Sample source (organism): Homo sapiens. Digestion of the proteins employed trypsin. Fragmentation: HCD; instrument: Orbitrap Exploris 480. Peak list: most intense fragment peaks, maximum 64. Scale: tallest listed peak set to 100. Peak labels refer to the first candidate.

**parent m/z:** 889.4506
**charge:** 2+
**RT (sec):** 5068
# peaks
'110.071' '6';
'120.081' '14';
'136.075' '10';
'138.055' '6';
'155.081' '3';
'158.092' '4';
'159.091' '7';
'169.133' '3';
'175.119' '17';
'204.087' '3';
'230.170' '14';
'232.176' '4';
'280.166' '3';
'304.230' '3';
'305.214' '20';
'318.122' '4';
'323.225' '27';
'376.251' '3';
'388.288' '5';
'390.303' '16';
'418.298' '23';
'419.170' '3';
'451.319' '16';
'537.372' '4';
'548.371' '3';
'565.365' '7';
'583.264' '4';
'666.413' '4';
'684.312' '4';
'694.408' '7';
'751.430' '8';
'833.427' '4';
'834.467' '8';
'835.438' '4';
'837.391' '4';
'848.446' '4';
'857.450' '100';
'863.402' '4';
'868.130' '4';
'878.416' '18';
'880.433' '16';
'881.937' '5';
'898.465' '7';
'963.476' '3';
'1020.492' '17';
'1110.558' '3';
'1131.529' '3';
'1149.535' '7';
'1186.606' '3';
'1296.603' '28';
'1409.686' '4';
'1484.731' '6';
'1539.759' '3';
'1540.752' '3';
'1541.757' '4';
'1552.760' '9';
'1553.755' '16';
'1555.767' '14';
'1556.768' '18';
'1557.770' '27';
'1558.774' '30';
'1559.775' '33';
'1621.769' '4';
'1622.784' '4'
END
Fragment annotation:
175.119 y_1 +R
583.264 y_4 +FTC(+57.02)
684.312 y_5 +T
880.433 y_7 +PV
418.298 b_1 +(+304.21)-I
565.365 b_2 +F
694.408 b_3 +E
751.430 b_4 +G
898.465 b_5 +M(+15.99)
158.092 y_1-NH3
318.122 y_2-NH3
419.170 y_3-NH3
863.402 y_7-NH3
963.476 y_8-CH4SO
1020.492 y_9-CH4SO
1149.535 y_10-CH4SO
1296.603 y_11-CH4SO
834.467 b_5-CH4SO
390.303 a_1
537.372 a_2
666.413 a_3
857.450 p-CH4SO(2+)
120.081 immonium F
305.214 whole tag
Peptide: (+304.21)-IFEGM(+15.99)PVTFTC(+57.02)R
Conf.: 99%
Not ruled out: none in contention
Formula: C73[13C]7H125N17[15N]2O22S2
Error: +0.2 ppm
Explained intensity: 49%
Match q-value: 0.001
Source protein: Palladin (PALLD, Q8WX93)
Residues: 1012-1023
Order not shown by the fragments: P6-V7, F9-C11